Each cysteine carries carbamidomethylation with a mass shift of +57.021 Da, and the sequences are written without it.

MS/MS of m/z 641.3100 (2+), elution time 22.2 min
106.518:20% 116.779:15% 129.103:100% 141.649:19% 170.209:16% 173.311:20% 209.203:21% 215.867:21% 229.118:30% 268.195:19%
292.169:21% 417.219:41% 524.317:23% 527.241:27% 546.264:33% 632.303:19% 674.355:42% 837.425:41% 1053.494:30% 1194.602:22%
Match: LDSEYKEGGQR
ID confidence: secure, 99%
Bonds covered: 5 of 10
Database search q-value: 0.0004
Species: Homo sapiens
Neutral mass: 1280.605 Da
Matched peaks:
106.518:20% [unknown] 116.779:15% [unknown] 129.103:100% [unknown] 141.649:19% [unknown] 170.209:16% [unknown] 173.311:20% [unknown] 209.203:21% [unknown] 215.867:21% [unknown] 229.118:30% [b(2)] 268.195:19% [unknown]
292.169:21% [unknown] 417.219:41% [y(4)] 524.317:23% [unknown] 527.241:27% [unknown] 546.264:33% [y(5)] 632.303:19% [parent-H2O++] 674.355:42% [y(6)] 837.425:41% [y(7)] 1053.494:30% [y(9)] 1194.602:22% [unknown]

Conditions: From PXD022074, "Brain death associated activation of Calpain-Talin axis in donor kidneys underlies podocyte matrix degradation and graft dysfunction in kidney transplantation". The sample originates from Homo sapiens. Experimental condition: run type: fraction series; material: kidney cortex biopsy, pooled; fraction: gel slice 19. Protease for the digest: trypsin. Spectrometer: Q Exactive HF.